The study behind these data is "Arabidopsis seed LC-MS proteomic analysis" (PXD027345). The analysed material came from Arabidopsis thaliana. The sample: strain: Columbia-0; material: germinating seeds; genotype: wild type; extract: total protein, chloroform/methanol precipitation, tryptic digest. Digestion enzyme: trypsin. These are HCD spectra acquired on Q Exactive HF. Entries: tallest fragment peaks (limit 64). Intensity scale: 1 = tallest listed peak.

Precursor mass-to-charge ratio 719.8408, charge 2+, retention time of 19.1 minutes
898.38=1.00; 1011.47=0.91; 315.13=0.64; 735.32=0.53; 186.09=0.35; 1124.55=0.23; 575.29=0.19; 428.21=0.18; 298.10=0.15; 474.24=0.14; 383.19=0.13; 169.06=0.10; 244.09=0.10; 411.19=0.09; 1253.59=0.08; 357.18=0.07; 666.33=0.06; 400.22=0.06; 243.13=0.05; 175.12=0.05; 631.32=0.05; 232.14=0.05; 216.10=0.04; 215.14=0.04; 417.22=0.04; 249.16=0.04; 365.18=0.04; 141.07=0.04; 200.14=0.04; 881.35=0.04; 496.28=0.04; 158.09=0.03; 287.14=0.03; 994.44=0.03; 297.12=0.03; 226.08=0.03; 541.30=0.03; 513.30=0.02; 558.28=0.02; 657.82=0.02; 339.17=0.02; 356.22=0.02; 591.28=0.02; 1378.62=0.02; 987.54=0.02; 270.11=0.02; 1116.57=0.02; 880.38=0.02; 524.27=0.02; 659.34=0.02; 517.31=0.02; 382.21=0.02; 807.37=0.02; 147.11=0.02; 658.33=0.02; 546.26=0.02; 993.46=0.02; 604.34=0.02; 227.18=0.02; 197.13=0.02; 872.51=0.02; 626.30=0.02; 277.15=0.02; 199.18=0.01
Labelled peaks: y_1 175.12 | y_2 232.14 | y_4 417.22 | y_5 474.24 | y_6 575.29 | y_7 735.32 | y_8 898.38 | y_9 1011.47 | y_10 1124.55 | y_11 1253.59 | b_2 186.09 | b_3 315.13 | b_4 428.21 | b_5 541.30 | y_8-H2O 880.38 | y_8-NH3 881.35 | y_9-H2O 993.46 | y_9-NH3 994.44 | b_2-NH3 169.06 | b_3-H2O 297.12 | b_3-NH3 298.10 | b_4-NH3 411.19 | b_5-NH3 524.27 | a_2 158.09 | a_3 287.14 | a_4 400.22 | a_5 513.30 | internal IL-CO 199.18 | internal EI-CO 215.14 | internal TGG 216.10 | internal NE-H2O 226.08 | internal IL 227.18 | internal EI 243.13 | internal NE 244.09 | internal LY-CO 249.16 | internal LY 277.15 | internal NEI-H2O 339.17 | internal EIL 356.22 | internal NEI 357.18
Candidates, best first: {"ANEILYC[+57.0215]TGGQGR": "99%"}
Precursor error: -0.0 ppm
Backbone bonds with an ion: 10 of 12
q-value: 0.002
Neutral mass: 1437.667 Da
Termini: one end was not made by the enzyme
Stretches of unproven order: A1-N2, G10-Q11